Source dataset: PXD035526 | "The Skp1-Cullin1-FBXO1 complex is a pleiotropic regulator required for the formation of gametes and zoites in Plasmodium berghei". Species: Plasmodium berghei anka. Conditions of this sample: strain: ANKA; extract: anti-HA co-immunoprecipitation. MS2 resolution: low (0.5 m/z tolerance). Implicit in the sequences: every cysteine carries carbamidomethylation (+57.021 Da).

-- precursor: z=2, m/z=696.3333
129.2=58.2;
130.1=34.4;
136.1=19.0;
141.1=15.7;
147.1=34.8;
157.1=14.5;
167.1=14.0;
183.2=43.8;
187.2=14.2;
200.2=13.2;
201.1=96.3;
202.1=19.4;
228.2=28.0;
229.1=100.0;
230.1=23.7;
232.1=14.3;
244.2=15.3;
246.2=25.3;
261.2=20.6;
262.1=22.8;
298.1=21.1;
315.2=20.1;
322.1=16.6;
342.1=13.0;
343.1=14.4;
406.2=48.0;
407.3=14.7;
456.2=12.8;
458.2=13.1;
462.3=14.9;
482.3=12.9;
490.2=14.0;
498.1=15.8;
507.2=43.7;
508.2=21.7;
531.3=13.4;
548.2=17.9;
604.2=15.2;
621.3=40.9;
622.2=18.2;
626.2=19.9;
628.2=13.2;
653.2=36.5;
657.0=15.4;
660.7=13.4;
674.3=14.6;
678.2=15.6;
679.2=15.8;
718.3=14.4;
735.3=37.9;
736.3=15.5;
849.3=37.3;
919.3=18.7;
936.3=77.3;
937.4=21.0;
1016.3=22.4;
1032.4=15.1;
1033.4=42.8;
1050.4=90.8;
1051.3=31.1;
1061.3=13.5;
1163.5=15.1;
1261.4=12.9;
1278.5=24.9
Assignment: IDINSNNNTCVK
Match probability: 99%
PTMs: only the fixed ones
Elemental formula: C55H94N18O22S
Calculated mass: 1390.6511 Da
Error: +0.7 ppm
Share of listed intensity explained: 60%
Backbone bonds with an ion: 11 of 11
Precursor neutral mass: 1390.652 Da
Fragment annotation: 229.1: b2; 201.1: a2; 1050.4: y9; 936.3: y8; 129.2: y1-18; 406.2: y3; 507.2: y4; 1033.4: y9-17; 621.3: y5; 735.3: y6; 849.3: y7; 147.1: y1; 1051.3: y9 isotope; 228.2: y2-18; 246.2: y2; 1278.5: y11; 937.4: y8 isotope; 919.3: y8-17; 622.2: y5 isotope; 736.3: y6 isotope; 604.2: y5-17; 1032.4: y9-18; 1163.5: y10; 407.3: y3 isotope; 718.3: y6-17; 490.2: y4-17; 342.1: b3; 456.2: b4